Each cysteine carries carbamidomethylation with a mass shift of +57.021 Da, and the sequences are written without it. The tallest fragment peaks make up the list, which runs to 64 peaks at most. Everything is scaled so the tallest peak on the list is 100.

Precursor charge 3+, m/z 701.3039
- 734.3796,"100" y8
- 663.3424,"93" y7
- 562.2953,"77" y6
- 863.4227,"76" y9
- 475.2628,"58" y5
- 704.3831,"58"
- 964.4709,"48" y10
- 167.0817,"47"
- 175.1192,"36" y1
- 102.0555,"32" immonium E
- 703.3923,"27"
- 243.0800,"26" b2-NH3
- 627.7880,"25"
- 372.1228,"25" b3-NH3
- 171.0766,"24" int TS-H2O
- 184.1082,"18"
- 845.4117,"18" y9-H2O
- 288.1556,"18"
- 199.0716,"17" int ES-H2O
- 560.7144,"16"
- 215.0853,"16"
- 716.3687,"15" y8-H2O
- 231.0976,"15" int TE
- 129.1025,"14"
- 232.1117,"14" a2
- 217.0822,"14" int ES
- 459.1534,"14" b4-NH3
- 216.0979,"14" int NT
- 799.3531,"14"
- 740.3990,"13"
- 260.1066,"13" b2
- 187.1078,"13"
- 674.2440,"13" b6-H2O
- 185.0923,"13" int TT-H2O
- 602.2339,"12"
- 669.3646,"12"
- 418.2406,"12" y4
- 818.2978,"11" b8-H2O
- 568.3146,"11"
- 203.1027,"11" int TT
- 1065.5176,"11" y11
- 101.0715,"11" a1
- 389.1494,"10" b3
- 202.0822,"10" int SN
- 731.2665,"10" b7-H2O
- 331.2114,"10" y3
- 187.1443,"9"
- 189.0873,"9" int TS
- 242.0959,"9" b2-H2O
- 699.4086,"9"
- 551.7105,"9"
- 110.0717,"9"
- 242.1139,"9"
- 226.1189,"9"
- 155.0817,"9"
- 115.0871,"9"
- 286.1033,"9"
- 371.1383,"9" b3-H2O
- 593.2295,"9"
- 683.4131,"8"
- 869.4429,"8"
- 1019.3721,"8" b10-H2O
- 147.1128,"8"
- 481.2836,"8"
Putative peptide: QMESSEGSSNTTEATSGSGVR [high]
Theoretical neutral mass: 2100.8866 Da | Error: +1.6 ppm | Bonds covered: 12 of 20 | Source protein: Retrotransposon-like protein 1 (RTL1, A6NKG5) | Location: 22-42 | Measured neutral mass: 2100.890 Da | Stretches of unproven order: Q1-M2, S4-N10, G19-V20

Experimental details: Derived from Homo sapiens. The study follows nerve growth factor (NGF)-induced TrkA signaling over time in human neuroblastoma SH-SY5Y cells with tetracycline-inducible TrkA expression. Triple SILAC-labelled cells were stimulated with NGF for different times and analysed at the phosphoproteome, interactome and proteome level, in biological replicates. Each run mixes three time points, one per SILAC label. Sample conditions: strain: SH-SY5Y; material: cells; genotype: tetracycline-inducible TrkA expression, induced; treatment: NGF, unstimulated control (SILAC mix); method: Q Exactive, triple SILAC labelling; extract: whole proteome, fractionated; silac time points: 0, 24, 48 h; fraction: F2. Proteolysis: trypsin. Precursor fragmentation: HCD.